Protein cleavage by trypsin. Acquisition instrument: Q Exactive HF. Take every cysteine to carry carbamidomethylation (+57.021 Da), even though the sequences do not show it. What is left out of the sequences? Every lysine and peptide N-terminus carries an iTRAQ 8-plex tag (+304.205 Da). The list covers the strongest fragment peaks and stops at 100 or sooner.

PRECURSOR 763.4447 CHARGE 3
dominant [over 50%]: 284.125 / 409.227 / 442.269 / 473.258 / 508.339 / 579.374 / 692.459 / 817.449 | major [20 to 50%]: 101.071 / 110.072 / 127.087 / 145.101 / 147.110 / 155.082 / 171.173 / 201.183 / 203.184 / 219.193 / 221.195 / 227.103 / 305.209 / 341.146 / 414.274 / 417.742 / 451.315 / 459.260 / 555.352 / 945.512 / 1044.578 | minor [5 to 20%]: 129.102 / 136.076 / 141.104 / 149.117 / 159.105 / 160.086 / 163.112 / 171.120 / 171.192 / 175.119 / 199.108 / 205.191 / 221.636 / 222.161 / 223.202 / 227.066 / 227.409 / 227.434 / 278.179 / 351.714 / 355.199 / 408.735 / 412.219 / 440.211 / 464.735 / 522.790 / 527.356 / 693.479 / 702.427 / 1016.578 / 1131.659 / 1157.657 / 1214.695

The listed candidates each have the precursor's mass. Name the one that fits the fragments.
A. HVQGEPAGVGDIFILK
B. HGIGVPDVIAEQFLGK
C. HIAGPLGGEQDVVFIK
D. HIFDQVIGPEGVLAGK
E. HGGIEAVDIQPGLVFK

Candidate D, HIFDQVIGPEGVLAGK. In terms of matched b and y ions, the counts are 4 for A, 4 for B, 5 for C, 19 for D and 3 for E.

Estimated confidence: 99%
Peak identities:
imm Q 101.071
imm H 110.072
GP-CO internal 127.087
GP internal 155.082
PE-CO internal 199.108
b(1)++ 221.636
PE internal 227.103
b(2)++ 278.179
GPE internal 284.125
cleaved tag 305.209
GPEG internal 341.146
b(3)++ 351.714
b(4)++ 409.227
a(1)+ 414.274
b(1)+ 442.269
y(1)+ 451.315
b(5)++ 473.258
y(2)+ 508.339
b(6)++ 522.790
a(2)+ 527.356
b(2)+ 555.352
y(3)+ 579.374
y(4)+ 692.459
b(3)+ 702.427
b(4)+ 817.449
b(5)+ 945.512
a(6)+ 1016.578
b(6)+ 1044.578
y(9)+ 1131.659
b(7)+ 1157.657
b(8)+ 1214.695